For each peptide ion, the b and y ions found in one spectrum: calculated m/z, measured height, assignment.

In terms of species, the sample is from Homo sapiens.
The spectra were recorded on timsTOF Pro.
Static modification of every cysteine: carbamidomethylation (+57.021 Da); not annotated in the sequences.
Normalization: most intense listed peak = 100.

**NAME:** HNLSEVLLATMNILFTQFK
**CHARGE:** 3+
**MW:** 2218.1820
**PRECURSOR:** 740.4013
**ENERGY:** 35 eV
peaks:
pk 252.109 52 b2
pk 294.181 40 y2
pk 365.193 38 b3
pk 397.214 61 b7++
pk 422.240 65 y3
pk 452.225 42 b4
pk 453.756 77 b8++
pk 489.274 66 b9++
pk 523.287 76 y4
pk 539.798 72 b10++
pk 571.307 27 y9++
pk 581.268 27 b5
pk 662.340 41 b12++
pk 670.356 47 y5
pk 680.336 65 b6
pk 713.892 55 y12++
pk 718.882 100 b13++
pk 783.440 80 y6
pk 793.420 28 b7
pk 896.524 41 y7
pk 906.504 40 b8
pk 977.541 31 b9
pk 1010.567 71 y8
pk 1078.589 41 b10
pk 1141.607 22 y9
pk 1242.655 5 y10
pk 1313.692 28 y11
pk 1323.673 26 b12
END

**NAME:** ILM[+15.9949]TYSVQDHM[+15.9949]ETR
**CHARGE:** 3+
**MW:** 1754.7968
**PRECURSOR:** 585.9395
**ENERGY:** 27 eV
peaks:
pk 475.258 52 b4
pk 516.232 49 y8++
pk 559.748 74 y9++
pk 641.280 73 y10++
pk 691.804 100 y11++
pk 765.322 48 y12++
pk 804.331 39 y6
pk 932.389 44 y7
END

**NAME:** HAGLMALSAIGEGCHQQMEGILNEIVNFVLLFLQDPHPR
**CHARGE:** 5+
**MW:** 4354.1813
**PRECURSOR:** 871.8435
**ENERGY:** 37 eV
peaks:
pk 272.172 82 y2
pk 483.266 24 b10++
pk 506.283 65 y4
pk 510.249 45 b5
pk 561.806 70 y9++
pk 581.286 54 b6
pk 694.370 100 b7
pk 749.369 60 y6
pk 753.353 19 b15++
pk 781.403 34 b8
pk 798.438 58 y13++
pk 817.382 87 b16++
pk 852.440 43 b9
pk 862.453 75 y7
pk 881.412 80 b17++
pk 904.515 99 y15++
pk 965.524 68 b10
pk 969.036 65 y16++
pk 1009.521 61 y8
pk 1026.057 62 y17++
pk 1039.964 54 b20++
pk 1082.599 37 y18++
pk 1096.506 44 b21++
pk 1122.605 35 y9
pk 1210.069 65 b23++
pk 1235.690 53 y10
END